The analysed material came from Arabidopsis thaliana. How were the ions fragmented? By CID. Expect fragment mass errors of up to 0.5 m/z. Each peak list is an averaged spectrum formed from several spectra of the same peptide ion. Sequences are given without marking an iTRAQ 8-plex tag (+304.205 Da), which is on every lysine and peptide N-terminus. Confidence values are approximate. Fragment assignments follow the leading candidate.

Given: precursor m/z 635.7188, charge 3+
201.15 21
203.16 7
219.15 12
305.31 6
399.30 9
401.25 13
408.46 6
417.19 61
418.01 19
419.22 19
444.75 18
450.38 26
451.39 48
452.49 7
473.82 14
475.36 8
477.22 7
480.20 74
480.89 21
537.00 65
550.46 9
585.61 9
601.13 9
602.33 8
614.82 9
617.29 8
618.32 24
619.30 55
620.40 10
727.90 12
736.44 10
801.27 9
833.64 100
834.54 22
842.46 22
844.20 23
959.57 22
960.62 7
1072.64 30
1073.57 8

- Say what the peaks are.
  {"y4 2+": 417.19, "b6 2+": 444.75, "y1": 451.39, "y1 isotope": 452.49, "y5 2+": 473.82, "b7 2+": 480.20, "b8 2+": 537.00, "y2": 550.46, "b3": 619.30, "b3 isotope": 620.40, "b11 2+": 727.90, "y3": 736.44, "y4": 833.64, "y4 isotope": 834.54, "b7": 959.57, "b7 isotope": 960.62, "b8": 1072.64, "b8 isotope": 1073.57}

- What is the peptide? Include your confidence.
  ANEVVAALPWVK 0.99